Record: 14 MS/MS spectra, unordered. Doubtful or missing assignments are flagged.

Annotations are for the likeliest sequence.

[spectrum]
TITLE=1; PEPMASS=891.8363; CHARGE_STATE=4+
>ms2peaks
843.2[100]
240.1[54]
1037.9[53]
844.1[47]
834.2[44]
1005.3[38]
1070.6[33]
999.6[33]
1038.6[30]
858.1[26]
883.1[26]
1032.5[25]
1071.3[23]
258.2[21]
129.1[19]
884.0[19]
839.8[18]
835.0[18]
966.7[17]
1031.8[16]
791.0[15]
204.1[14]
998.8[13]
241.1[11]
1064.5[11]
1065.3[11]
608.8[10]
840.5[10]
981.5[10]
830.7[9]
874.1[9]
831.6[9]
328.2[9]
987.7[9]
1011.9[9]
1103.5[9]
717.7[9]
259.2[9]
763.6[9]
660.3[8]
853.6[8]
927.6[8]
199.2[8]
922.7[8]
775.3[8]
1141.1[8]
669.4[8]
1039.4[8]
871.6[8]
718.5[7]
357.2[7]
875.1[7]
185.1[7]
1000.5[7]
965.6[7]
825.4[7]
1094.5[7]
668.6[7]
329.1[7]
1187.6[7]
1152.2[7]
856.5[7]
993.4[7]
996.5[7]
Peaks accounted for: y5 = 660.3 | y9++ = 608.8 | y11++ = 717.7 | y13++ = 839.8 | y16++ = 1005.3 | y24+++ = 1031.8 | b3 = 258.2 | b4 = 357.2 | b14++ = 843.2 | y8-H3PO4 = 981.5 | y11-H3PO4++ = 668.6 | y13-H3PO4++ = 791.0 | y16-H2O++ = 996.5 | b3-H2O = 240.1 | b17-H2O++ = 999.6 | b14-H2O++ or b14-NH3++ = 834.2
Peptide matches:
1) GSIVDT(ph)EEEKEEEESDEDFAHHS(ph)DNEQNR (60%)
2) GSIVDTEEEKEEEES(ph)DEDFAHHS(ph)DNEQNR (35%)

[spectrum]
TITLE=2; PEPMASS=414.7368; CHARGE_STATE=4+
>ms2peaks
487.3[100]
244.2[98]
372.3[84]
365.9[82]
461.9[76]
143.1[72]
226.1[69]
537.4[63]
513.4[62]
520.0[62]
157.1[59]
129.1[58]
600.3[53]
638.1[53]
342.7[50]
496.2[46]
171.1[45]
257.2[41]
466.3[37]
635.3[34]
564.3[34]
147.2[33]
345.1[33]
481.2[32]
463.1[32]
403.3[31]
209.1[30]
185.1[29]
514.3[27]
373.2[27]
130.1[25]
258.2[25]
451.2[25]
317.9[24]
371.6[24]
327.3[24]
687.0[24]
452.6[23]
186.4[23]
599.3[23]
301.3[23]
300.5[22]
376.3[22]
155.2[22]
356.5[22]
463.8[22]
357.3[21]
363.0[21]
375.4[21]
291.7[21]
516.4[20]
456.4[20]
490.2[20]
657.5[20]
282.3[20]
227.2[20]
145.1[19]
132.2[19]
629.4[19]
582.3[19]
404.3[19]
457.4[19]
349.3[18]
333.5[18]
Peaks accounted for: y1 = 147.2 | y2 = 244.2 | y3 = 345.1 | y5 = 513.4 | y6 = 600.3 | y9++ = 461.9 | y12++ = 687.0 | b2 = 171.1 | y1-H2O = 129.1 | y2-H2O = 226.1 | y3-H2O = 327.3 | a2 = 143.1 | y5 M+1 = 514.3
Peptide matches:
1) VAIIRT(ph)PPKSPATPK (95%)

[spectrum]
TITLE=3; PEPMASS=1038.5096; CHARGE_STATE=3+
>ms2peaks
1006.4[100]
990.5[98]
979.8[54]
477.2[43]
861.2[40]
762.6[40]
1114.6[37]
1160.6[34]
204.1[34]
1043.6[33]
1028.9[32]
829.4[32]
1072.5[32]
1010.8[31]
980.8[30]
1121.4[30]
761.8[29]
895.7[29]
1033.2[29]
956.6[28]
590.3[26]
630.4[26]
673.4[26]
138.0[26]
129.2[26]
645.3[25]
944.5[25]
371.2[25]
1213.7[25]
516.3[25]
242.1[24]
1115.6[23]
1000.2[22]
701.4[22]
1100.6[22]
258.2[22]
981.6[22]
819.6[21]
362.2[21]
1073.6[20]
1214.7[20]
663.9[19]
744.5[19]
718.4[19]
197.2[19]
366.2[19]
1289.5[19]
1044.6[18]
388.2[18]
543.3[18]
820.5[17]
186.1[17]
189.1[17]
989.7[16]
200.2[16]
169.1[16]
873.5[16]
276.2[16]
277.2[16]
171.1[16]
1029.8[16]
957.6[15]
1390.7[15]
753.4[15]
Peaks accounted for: y2 = 276.2 | y6 = 718.4 | y7 = 819.6 | y8 = 956.6 | y9 = 1043.6 | y10 = 1114.6 | y11 = 1213.7 | y12++ = 663.9 | y14++ = 761.8 | y16++ = 861.2 | y17++ = 944.5 | y19++ = 1028.9 | y21++ = 1121.4 | b2 = 189.1 | b4 = 388.2 | b5 = 516.3 | b6 = 645.3 | b8 = 873.5 | y1-H2O = 129.2 | y6-NH3 = 701.4 | y17-H3PO4++ = 895.7 | y21-H3PO4++ = 1072.5 | b2-H2O = 171.1 | b3-H2O = 242.1 | b4-NH3 = 371.2 | y5-NH3 or y17+++ = 630.4 | y19-H3PO4++ or y18++ = 979.8 | y8 M+1 = 957.6 | y9 M+1 = 1044.6 | y10 M+1 = 1115.6 | y11 M+1 = 1214.7
Peptide matches:
1) STAQQELDGKPAS(ph)PTPVIVASHTANKEEK (90%)
2) STAQQELDGKPASPT(ph)PVIVASHTANKEEK (5%)

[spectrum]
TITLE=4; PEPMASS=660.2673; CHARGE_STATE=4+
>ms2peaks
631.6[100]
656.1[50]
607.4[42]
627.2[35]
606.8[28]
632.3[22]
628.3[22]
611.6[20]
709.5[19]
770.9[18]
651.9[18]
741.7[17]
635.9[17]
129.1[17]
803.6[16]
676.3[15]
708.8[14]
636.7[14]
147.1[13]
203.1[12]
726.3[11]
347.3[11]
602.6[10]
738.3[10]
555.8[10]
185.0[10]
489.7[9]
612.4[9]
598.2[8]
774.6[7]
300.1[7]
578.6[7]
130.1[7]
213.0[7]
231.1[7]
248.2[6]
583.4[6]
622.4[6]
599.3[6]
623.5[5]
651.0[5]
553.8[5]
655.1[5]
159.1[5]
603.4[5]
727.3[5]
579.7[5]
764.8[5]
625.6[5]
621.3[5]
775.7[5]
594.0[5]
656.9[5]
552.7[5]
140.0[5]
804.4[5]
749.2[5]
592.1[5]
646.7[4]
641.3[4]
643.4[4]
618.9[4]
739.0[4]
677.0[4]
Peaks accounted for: no ion series assigned
Peptide matches: none found

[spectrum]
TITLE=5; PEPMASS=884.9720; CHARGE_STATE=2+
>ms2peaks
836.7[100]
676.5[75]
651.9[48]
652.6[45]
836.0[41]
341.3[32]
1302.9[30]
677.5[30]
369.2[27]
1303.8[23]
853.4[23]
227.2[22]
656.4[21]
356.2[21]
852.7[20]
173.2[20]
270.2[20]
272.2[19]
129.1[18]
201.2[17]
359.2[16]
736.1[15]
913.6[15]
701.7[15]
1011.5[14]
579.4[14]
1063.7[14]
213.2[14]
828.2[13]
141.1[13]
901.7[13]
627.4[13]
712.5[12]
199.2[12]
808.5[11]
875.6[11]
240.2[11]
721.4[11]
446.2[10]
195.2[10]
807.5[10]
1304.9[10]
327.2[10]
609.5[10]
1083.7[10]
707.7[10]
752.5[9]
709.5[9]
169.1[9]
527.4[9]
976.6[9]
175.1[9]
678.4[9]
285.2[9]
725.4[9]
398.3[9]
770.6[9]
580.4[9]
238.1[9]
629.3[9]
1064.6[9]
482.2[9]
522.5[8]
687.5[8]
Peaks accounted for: y1 = 175.1 | y2 = 272.2 | y4 = 482.2 | y5 = 579.4 | y6 = 676.5 | y8 = 875.6 | y9 = 976.6 | y10 = 1063.7 | y13 = 1302.9 | y13++ = 651.9 | y14++ = 701.7 | b2 = 201.2 | y15-H3PO4++ = 736.1 | b3-H3PO4 = 270.2 | b4-H3PO4 = 369.2 | a2 = 173.2 | parent-H3PO4++ = 836.0 | y6 M+1 = 677.5 | y10 M+1 = 1064.6 | y13 M+1 = 1303.8
Peptide matches:
1) SLS(ph)VPAASTAKPPPLPR (95%)
2) S(ph)LSVPAASTAKPPPLPR (5%)

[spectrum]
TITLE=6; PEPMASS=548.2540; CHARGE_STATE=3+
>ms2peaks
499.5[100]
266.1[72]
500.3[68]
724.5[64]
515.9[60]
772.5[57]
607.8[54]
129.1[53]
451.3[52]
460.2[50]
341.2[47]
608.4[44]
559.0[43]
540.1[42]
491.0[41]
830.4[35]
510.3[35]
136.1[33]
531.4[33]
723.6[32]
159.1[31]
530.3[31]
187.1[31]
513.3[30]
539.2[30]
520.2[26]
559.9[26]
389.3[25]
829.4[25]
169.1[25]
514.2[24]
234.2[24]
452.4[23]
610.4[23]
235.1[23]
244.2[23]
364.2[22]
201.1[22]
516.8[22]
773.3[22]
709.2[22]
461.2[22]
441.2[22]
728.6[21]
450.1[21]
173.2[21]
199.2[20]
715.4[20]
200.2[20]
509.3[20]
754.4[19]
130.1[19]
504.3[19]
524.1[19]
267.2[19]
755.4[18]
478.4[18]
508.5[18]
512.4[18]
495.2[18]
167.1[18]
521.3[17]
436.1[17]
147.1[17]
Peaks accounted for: y1 = 147.1 | y2 = 234.2 | y4 = 460.2 | y9++ = 491.0 | y11++ = 607.8 | y14++ = 772.5 | b2 = 187.1 | y1-H2O = 129.1 | b2-H2O = 169.1 | a2 = 159.1 | y11-H3PO4++ or y10++ = 559.0 | parent-H3PO4+++ = 515.9
Peptide matches:
1) VSLEPHQGPGT(ph)PESK (90%)

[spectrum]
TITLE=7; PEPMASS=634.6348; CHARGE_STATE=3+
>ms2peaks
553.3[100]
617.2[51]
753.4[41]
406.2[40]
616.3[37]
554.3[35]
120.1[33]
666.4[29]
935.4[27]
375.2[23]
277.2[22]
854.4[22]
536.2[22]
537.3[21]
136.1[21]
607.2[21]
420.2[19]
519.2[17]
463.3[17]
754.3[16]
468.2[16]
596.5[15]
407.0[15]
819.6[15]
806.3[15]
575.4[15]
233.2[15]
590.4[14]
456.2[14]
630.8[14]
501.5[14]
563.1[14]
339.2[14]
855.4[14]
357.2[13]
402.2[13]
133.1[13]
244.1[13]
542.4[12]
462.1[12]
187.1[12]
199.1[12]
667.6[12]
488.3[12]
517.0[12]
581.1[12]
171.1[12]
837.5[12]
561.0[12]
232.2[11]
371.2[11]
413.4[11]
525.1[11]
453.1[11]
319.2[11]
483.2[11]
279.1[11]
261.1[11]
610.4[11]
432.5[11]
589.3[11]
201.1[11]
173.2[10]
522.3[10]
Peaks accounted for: y2 = 232.2 | y3 = 319.2 | y4 = 406.2 | y5 = 553.3 | y6 = 666.4 | y7 = 753.4 | y8 = 854.4 | b2 = 199.1 | b7 = 806.3 | b8 = 935.4 | b8++ = 468.2 | b10++ = 575.4 | a2 = 171.1 | y5-NH3 or a5 = 536.2 | immonium F = 120.1 | y4 M+1 = 407.0 | y5 M+1 = 554.3 | y7 M+1 = 754.3 | y8 M+1 = 855.4
Peptide matches:
1) TPTS(ph)PLEELTSLFSSGR (55%)
2) T(ph)PTSPLEELTSLFSSGR (35%)
3) TPT(ph)SPLEELTSLFSSGR (10%)

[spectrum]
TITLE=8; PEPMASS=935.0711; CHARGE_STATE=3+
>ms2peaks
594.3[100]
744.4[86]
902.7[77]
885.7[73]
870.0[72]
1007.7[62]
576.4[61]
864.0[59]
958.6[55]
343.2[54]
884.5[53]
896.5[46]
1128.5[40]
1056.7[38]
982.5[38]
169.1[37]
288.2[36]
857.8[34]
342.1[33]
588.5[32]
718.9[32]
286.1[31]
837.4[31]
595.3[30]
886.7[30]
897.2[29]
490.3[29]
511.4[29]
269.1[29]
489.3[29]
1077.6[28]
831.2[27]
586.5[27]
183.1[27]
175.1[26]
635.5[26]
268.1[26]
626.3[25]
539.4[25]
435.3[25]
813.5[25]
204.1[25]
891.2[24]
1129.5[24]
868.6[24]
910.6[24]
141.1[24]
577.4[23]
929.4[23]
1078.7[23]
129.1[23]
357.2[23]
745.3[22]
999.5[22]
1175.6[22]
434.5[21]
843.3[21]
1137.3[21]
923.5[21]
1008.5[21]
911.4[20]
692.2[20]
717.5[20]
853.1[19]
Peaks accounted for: y1 = 175.1 | y2 = 288.2 | y6 = 744.4 | y8 = 982.5 | y12++ = 718.9 | y18++ = 1056.7 | b2 = 286.1 | b4 = 511.4 | y7-H3PO4 = 813.5 | y8-H3PO4 = 884.5 | y9-H3PO4 = 999.5 | y10-H3PO4 = 1128.5 | y16-H3PO4++ = 910.6 | b2-H2O = 268.1 | b2-NH3 = 269.1 | b5-H3PO4 = 594.3 | b11-H3PO4++ = 635.5 | y17++ or y18-H3PO4++ = 1007.7 | parent-H3PO4+++ = 902.7 | parent-H2O+++ = 929.4 | b5-H3PO4 M+1 = 595.3 | y6 M+1 = 745.3
Peptide matches:
1) ERPKT(ph)PPSNLS(ph)PIEDAS(ph)PTEELR (85%)
2) ERPKT(ph)PPS(ph)NLSPIEDAS(ph)PTEELR (5%)

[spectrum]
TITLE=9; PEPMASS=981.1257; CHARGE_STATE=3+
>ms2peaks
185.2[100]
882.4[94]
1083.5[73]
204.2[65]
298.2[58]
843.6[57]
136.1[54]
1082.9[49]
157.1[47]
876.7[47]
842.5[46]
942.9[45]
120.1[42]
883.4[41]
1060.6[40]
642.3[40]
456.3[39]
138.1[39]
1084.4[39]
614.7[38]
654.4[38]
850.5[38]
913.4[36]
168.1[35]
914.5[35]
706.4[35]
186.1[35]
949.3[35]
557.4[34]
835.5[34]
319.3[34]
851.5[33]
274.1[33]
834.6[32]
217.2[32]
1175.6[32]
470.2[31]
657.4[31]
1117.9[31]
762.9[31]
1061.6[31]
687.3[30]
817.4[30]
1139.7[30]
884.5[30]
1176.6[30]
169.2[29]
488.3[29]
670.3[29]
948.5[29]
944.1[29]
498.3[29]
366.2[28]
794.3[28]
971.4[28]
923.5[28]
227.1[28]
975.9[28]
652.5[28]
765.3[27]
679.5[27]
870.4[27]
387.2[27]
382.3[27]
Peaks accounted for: y3 = 319.3 | y4 = 456.3 | y5 = 642.3 | y7 = 842.5 | y8 = 913.4 | y9 = 1060.6 | y10 = 1175.6 | y14++ = 834.6 | y19++ = 1082.9 | b2 = 185.2 | b3 = 298.2 | b13++ = 706.4 | b14++ = 762.9 | b25+++ = 923.5 | b13-H3PO4++ = 657.4 | a2 or y1-H2O = 157.1 | parent-H3PO4+++ = 948.5 | immonium F = 120.1 | y9 M+1 = 1061.6
Peptide matches:
1) SPLPNTS(ph)PQGTNHLIEDFASLWHSGR (85%)
2) SPLPNT(ph)SPQGTNHLIEDFASLWHSGR (10%)

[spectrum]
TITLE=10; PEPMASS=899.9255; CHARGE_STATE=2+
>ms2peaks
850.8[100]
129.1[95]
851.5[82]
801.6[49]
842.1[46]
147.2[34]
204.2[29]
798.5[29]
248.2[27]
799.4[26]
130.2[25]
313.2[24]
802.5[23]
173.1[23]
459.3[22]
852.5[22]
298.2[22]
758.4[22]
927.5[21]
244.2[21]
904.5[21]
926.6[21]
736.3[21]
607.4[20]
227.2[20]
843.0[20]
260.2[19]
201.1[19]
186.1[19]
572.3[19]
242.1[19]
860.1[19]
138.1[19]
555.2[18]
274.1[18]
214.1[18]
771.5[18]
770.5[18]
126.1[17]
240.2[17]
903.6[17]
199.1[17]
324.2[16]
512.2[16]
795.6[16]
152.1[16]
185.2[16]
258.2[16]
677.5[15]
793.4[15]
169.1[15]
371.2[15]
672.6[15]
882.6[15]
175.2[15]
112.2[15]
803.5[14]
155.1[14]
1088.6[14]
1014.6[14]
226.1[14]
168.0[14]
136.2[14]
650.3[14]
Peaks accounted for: y1 = 147.2 | y2 = 260.2 | y4 = 459.3 | y5 = 572.3 | y7 = 798.5 | y8 = 927.5 | y9 = 1014.6 | y1-H2O = 129.1 | y2-H2O = 242.1 | y3-NH3 = 371.2 | b3-NH3 = 298.2 | b9-H3PO4 = 903.6 | parent-H3PO4++ = 850.8
Peptide matches:
1) KVSS(ph)SSESEPELAQLK (30%)
2) KVS(ph)SSSESEPELAQLK (20%)
3) KVSSS(ph)SESEPELAQLK (20%)
4) KVSSSS(ph)ESEPELAQLK (15%)

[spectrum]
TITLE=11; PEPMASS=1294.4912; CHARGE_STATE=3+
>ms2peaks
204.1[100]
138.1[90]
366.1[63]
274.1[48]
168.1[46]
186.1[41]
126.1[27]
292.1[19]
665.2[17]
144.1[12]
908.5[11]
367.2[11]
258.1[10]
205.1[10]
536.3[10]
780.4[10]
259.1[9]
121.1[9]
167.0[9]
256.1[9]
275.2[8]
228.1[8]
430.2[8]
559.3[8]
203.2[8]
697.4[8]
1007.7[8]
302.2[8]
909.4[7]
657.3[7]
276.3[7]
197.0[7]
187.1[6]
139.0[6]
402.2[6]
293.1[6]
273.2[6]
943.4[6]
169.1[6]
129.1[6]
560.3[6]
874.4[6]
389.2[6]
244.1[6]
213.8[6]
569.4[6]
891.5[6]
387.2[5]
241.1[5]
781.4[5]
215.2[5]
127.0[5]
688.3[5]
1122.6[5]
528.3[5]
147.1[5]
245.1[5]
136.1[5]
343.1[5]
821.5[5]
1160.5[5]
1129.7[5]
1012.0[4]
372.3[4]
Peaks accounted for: no ion series assigned
Peptide matches: no peptide assigned

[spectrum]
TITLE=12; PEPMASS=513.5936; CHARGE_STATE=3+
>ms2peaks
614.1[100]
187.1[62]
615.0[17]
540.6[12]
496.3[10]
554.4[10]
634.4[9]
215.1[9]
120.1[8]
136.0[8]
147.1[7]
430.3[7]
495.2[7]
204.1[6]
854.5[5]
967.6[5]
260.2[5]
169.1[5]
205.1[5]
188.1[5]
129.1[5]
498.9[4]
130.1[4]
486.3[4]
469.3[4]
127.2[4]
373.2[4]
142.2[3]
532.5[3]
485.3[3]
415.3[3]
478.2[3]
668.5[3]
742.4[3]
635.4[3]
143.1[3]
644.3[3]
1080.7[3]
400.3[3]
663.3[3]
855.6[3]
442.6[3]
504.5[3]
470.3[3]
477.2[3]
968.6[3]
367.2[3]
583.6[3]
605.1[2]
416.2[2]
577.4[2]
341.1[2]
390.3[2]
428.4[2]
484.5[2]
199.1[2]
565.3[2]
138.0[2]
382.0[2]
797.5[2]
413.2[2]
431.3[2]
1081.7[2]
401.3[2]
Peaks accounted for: y1 = 147.1 | y2 = 260.2 | y4 = 554.4 | y7 = 797.5 | b6 = 614.1 | b7 = 742.4 | y1-H2O = 129.1 | a2 = 215.1 | b6 M+1 = 615.0
Peptide matches:
1) QNRGASQGVSLT(ph)IK (45%)
2) QNRGASQGVS(ph)LTIK (45%)

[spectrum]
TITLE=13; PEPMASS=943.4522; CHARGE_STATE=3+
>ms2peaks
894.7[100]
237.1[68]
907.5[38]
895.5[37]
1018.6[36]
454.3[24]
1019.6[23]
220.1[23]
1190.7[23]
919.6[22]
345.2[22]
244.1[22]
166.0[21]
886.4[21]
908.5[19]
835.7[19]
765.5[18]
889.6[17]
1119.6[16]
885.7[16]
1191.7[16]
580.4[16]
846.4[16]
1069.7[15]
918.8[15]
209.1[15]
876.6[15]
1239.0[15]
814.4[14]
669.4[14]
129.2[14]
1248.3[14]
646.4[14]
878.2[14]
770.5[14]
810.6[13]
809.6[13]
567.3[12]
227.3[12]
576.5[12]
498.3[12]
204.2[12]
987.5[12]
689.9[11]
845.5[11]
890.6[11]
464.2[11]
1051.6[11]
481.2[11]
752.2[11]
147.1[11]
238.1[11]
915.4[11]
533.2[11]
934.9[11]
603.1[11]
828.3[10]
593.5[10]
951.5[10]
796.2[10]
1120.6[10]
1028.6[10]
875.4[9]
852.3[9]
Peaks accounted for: y1 = 147.1 | y2 = 244.1 | y3 = 345.2 | y9 = 907.5 | y9++ = 454.3 | y21++ = 1018.6 | b2 = 237.1 | b10 = 951.5 | b12++ = 576.5 | b19++ = 878.2 | b28+++ = 894.7 | y1-H2O = 129.2 | b9-H2O = 846.4 | b14-H2O++ = 646.4 | b15-H2O++ = 689.9 | a2 = 209.1 | a8 = 765.5 | y26++ or y12 = 1248.3 | y9 M+1 = 908.5
Peptide matches:
1) VHPGTSITASVTASSLASSS(ph)PPSGHSTPK (40%)
2) VHPGTSITASVT(ph)ASSLASSSPPSGHSTPK (20%)
3) VHPGTSITASVTAS(ph)SLASSSPPSGHSTPK (15%)
4) VHPGTSITASVTASS(ph)LASSSPPSGHSTPK (5%)

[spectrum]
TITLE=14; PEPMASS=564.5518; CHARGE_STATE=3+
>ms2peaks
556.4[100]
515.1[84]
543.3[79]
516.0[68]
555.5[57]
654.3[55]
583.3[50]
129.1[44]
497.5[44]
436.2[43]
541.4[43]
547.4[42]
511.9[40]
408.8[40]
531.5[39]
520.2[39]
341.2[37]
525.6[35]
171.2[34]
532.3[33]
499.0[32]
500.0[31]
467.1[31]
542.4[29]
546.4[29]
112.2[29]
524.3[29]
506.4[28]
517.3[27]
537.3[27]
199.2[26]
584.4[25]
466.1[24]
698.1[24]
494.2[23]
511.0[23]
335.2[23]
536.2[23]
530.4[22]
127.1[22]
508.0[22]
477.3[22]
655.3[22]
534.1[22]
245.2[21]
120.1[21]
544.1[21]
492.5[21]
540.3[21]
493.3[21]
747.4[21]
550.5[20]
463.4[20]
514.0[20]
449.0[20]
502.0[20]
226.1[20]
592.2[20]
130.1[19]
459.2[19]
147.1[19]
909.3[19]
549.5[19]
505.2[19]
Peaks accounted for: y1 = 147.1 | y3 = 335.2 | y4 = 436.2 | y5 = 583.3 | y6 = 654.3 | b5 = 592.2 | b8 = 909.3 | b10++ = 555.5 | y1-H2O = 129.1 | b5-H3PO4 = 494.2 | b10-H3PO4++ = 506.4 | immonium F = 120.1 | y5 M+1 = 584.4 | y6 M+1 = 655.3
Peptide matches:
1) T(ph)HSDASDDEAFTTSK (60%)
2) THS(ph)DASDDEAFTTSK (25%)
3) THSDAS(ph)DDEAFTTSK (10%)

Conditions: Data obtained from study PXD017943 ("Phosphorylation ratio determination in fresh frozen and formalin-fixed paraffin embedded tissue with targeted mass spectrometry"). Sample from Homo sapiens. The study tests whether targeted parallel reaction monitoring (PRM) can determine phosphorylation ratios of selected phosphosites (AHNAK, CAMK2D, EIF4B, EGFR) in formalin-fixed paraffin-embedded (FFPE) tissue as well as in fresh frozen (FF) tissue. Normal brain and glioblastoma tissues were processed in parallel as FF and FFPE, with stable isotope labelled peptide spikes and repeated processing and injections to assess reproducibility. The peptides were measured on Orbitrap Fusion Lumos. MS2 resolution: low (0.5 m/z tolerance).